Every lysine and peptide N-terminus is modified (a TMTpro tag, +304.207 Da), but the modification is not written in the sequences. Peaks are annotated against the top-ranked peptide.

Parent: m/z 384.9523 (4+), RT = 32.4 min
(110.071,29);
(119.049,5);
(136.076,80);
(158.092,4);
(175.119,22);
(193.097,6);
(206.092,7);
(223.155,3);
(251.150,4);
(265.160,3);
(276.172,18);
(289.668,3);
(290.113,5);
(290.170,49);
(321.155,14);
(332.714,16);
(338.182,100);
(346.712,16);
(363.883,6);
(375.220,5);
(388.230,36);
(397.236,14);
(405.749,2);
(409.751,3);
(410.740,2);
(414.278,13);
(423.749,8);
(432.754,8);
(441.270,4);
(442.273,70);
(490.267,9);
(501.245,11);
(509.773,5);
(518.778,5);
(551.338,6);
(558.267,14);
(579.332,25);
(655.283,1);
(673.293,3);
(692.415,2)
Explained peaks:
- 175.119: y1 +R
- 338.182: y2 +Y
- 501.245: y3 +Y
- 558.267: y4 +G
- 673.293: y5 +D
- 442.273: b1 +H
- 579.332: b2 +H
- 290.170: b2²⁺
- 692.415: b3 +I
- 346.712: b3²⁺
- 397.236: b4²⁺ +T
- 265.160: b4³⁺
- 432.754: b5²⁺ +A
- 490.267: b6²⁺ +D
- 518.778: b7²⁺ +G
- 158.092: y1-NH3
- 321.155: y2-NH3
- 655.283: y5-H2O
- 388.230: b4-H2O²⁺
- 423.749: b5-H2O²⁺
- 509.773: b7-H2O²⁺
- 414.278: a1
- 551.338: a2
- 223.155: int HI-CO
- 251.150: int HI
- 110.071: Imm-H
- 136.076: Imm-Y
Rank 1: HHITADGYYR
Est. probability: 99%
Mods: only the fixed ones; Elemental formula: C63[13C]7H102N18[15N]2O19; Precursor error: -0.3 ppm

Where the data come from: Digest: trypsin. Mass spectrometer: Orbitrap Fusion Lumos.